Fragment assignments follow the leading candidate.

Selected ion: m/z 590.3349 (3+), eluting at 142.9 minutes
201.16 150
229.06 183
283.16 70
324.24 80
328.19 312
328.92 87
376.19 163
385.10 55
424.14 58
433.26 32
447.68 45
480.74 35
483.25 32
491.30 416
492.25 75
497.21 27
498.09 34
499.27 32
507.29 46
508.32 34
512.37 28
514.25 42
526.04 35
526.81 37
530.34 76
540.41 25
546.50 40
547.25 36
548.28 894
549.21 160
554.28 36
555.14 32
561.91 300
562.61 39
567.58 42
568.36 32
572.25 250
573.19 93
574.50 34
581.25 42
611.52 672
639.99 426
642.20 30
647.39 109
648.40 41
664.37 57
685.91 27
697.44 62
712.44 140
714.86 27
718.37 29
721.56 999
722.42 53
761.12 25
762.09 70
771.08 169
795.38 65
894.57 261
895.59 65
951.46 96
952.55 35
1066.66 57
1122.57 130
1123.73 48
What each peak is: 376.19 y1+; 491.30 y2+; 548.28 y3+; 647.39 y4+; 324.24 y4++; 718.37 y5+; 480.74 y7++; 721.56 y12++; 771.08 y13++; 229.06 b2+; 328.19 b3+; 1122.57 b11+; 561.91 b11++; 611.52 b12++; 639.99 b13++; 697.44 b14++; 712.44 y12-H2O++; 201.16 a2+; 492.25 y2+ 13C; 549.21 y3+ 13C; 648.40 y4+ 13C; 1123.73 b11+ 13C
Ranking:
* DIVPGDIVEIAVGDK[TMT6plex] (0.99)
PTMs: a TMT 6/10/11-plex tag on K15
Monoisotopic mass: 1767.9821 Da
Precursor mass error: +0.4 ppm
Source protein: Sarcoplasmic/endoplasmic reticulum calcium ATPase 2 (ATP2A2, P16615)
Position in protein: 144-158

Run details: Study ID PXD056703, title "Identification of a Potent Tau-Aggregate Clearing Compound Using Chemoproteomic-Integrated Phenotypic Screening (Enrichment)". Organism: Homo sapiens. The sample: strain: SH-SY5Y; material: cell lysate; extract: streptavidin enrichment of probe-labelled proteins. Protein cleavage by trypsin. Acquired on Orbitrap Fusion Lumos with CID. MS2 resolution: low (0.5 m/z tolerance).